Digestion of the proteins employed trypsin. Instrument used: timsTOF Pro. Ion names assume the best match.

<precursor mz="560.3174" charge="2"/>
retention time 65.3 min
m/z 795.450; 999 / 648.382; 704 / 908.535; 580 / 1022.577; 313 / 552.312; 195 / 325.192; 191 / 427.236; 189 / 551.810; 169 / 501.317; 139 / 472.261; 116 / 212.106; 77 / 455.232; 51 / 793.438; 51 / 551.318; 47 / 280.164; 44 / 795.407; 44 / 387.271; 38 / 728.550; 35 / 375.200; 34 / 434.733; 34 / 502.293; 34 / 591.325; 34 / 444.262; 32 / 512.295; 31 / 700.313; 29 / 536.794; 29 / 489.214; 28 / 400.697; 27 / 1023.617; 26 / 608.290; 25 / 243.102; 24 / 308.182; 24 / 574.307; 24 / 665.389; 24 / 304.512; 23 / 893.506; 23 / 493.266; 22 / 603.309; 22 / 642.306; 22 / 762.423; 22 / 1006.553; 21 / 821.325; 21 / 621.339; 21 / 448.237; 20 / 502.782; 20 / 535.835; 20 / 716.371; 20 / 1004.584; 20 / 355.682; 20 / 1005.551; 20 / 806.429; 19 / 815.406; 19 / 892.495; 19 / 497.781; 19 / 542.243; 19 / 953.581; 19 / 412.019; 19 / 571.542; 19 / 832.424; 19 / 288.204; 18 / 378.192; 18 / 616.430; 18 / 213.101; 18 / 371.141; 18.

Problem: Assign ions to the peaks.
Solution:
ion	m/z
y2	288.20
y3	387.27
y4	501.32
y5	648.38
y6	795.45
y7	908.54
y8	1022.58
b2	212.11
b3	325.19
b4	472.26
b7	832.42
y8-17	1005.55
b4-17	455.23
b7-17	815.41
a4	444.26
precursor-18^2	551.32
precursor-17^2	551.81
internal NLF	375.20
precursor-17^2 isotope	552.31
y8-17 isotope	1006.55

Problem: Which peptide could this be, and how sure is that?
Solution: PNLFFNVLR
Estimated confidence: confident, 99%
Also possible: none in contention